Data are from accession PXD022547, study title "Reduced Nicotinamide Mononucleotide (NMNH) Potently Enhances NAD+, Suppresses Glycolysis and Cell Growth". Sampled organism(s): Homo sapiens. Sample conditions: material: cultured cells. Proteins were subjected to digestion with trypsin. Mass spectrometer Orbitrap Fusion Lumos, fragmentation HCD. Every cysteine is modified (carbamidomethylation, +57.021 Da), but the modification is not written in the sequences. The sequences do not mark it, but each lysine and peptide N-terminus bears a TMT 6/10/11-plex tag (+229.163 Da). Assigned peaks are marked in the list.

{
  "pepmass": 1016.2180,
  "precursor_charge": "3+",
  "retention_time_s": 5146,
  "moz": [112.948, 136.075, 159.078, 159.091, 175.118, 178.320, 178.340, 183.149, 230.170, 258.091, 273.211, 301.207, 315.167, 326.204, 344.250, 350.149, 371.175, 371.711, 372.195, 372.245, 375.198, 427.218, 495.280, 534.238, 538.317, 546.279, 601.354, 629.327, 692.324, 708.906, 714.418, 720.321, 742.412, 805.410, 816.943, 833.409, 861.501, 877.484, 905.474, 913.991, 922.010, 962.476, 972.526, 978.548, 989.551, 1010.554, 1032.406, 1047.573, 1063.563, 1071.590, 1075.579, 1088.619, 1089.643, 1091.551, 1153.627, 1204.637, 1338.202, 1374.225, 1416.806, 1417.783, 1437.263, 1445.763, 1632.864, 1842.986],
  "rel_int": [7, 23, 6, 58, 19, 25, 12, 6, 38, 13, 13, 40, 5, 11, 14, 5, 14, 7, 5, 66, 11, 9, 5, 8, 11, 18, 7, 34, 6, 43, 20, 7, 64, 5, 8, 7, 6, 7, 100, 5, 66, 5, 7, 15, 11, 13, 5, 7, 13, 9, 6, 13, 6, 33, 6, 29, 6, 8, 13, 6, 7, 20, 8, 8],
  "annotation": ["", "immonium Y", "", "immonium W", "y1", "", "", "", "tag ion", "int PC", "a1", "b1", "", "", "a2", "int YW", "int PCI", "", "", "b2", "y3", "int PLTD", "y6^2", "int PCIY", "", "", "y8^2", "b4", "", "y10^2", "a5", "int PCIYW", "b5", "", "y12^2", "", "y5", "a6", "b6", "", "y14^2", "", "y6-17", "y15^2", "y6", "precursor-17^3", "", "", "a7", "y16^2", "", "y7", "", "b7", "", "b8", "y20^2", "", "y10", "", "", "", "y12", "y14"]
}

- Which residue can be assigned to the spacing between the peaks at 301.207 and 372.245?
  Difference 71.038, in line with alanine (A) (residue mass 71.037).

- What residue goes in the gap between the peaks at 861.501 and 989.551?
  The spacing of 128.050 matches glutamine (Q), whose residue mass is 128.059.

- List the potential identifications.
  AAPCIYWLPLTDSQIVQKEAER
Assignment confidence: confident, 99%